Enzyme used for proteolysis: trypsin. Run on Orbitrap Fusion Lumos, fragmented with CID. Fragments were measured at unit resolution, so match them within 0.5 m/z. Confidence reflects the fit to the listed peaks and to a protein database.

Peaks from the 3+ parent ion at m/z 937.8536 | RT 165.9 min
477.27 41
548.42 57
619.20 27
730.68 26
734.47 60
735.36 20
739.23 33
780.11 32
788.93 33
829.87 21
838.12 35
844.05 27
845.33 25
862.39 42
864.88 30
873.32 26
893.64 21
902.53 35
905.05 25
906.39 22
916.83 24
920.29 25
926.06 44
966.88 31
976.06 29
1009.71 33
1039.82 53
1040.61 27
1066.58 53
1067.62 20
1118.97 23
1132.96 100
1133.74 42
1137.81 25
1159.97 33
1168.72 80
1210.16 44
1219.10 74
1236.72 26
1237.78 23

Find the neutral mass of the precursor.
From (m/z − 1.00728) × 3 we get 2810.539 Da.

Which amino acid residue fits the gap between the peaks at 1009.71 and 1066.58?
The gap amounts to 56.87; the matching residue is glycine (G) at residue mass 57.02.

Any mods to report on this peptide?
Yes, namely a TMT 6/10/11-plex tag on K9 and a TMT 6/10/11-plex tag on K21.

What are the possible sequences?
GVQYLNEIK[+229.1629]DSVVAGFQWATK[+229.1629] [near certain, 99%]

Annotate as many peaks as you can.
477.27 [y2], 548.42 [y3], 619.20 [y9²⁺], 734.47 [y4], 735.36 [y4+i], 739.23 [b11²⁺], 788.93 [b12²⁺ or y17³⁺], 838.12 [b13²⁺], 862.39 [y5], 873.32 [b14²⁺], 1009.71 [y6], 1039.82 [b17²⁺], 1066.58 [y7], 1067.62 [y7+i], 1132.96 [b18²⁺], 1137.81 [y8], 1219.10 [b20²⁺], 1236.72 [y9], 1237.78 [y9+i]

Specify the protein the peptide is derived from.
Elongation factor 2 (EEF2, P13639), residues 668 to 688.

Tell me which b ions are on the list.
b11, b13, b14, b17, b18 and b20.

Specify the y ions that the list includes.
y2, y3, y4, y5, y6, y7, y8 and y9.